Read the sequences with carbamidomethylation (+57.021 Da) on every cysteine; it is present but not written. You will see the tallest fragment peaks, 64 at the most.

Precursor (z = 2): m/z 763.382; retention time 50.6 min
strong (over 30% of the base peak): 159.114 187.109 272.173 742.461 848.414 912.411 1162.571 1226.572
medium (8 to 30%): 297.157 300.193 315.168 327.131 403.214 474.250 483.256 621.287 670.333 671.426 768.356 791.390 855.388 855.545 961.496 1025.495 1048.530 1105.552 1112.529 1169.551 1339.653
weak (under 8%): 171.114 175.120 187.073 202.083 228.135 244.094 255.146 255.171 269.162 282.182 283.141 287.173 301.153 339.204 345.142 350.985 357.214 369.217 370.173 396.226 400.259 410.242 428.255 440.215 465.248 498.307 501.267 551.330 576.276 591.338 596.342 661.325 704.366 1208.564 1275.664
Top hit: SVIGGSLGSFM(+15.99)AMPR (prob. 0.99)
Modifications: oxidation on M11
Chemical formula: C65H108N18O20S2
Calculated monoisotopic mass: 1524.7429 Da
Explained intensity: 77%
Taxon: Homo sapiens
Order not shown by the fragments: S1-V2
Labelled peaks: y1 at 175.120, y2 at 272.173, y3 at 403.214, y4 at 474.250, y5 at 621.287, y6 at 768.356, y7 at 855.388, y8 at 912.411, y9 at 1025.495, y10 at 1112.529, y11 at 1169.551, y12 at 1226.572, y13 at 1339.653, y13 2+ at 670.333, b2 at 187.109, b3 at 300.193, b4 at 357.214, b6 at 501.267, y2-NH3 at 255.146, y7-CH4SO at 791.390, y8-CH4SO at 848.414, y9-CH4SO at 961.496, y10-CH4SO at 1048.530, y11-CH4SO at 1105.552, y11-H2O 2+ at 576.276, y12-CH4SO at 1162.571, y12-H2O at 1208.564, y13-CH4SO at 1275.664, y13-H2O 2+ at 661.325, b3-H2O at 282.182, b4-H2O at 339.204, b5-H2O at 396.226, b6-H2O at 483.256, b7-H2O at 596.342, a2 at 159.114, int IG at 171.114, int GGS at 202.083, int IGG at 228.135, int IGGS at 315.168

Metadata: The specimen is from Homo sapiens. Fragmentation = HCD.